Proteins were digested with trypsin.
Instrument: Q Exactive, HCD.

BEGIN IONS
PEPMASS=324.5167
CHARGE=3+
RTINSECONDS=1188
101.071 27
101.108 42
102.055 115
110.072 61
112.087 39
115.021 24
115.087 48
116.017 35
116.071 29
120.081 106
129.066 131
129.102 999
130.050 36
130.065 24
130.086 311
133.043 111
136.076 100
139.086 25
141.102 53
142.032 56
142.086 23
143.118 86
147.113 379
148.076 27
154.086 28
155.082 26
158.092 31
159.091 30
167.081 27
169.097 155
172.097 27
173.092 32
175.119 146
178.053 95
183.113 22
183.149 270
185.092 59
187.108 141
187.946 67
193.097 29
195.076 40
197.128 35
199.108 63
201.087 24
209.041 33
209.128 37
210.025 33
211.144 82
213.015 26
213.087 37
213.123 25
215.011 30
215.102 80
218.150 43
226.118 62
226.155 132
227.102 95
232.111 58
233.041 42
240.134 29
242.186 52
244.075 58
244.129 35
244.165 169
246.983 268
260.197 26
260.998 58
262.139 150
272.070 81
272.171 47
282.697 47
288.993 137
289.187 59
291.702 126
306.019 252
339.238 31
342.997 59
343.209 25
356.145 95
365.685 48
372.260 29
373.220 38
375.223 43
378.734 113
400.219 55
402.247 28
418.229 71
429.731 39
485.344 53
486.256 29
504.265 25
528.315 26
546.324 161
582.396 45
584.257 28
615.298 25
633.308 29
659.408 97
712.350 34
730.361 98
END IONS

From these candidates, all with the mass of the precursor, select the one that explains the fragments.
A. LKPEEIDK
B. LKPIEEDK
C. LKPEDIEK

It is A, LKPEEIDK. How many b and y ions match? 10 for A, 8 for B and 8 for C.

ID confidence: 99%
Fragment annotation: K immonium 101.11; E immonium 102.06; y(1)-H2O 129.10; y(1)-NH3 130.09; y(1) 147.11; b(2) 242.19; y(2)-H2O 244.13; y(2) 262.14; b(3) 339.24; y(6)^2 365.69; y(3) 375.22; y(7)^2 429.73; y(4)-H2O 486.26; y(4) 504.27; y(5)-H2O 615.30; y(5) 633.31; y(6)-H2O 712.35; y(6) 730.36
Likely co-fragmented peptide: VDPIKEAAK (3+, m/z 324.19): b(2) 215.10; y(2) 218.15; y(3) 289.19; y(4) 418.23; y(5) 546.32; y(6) 659.41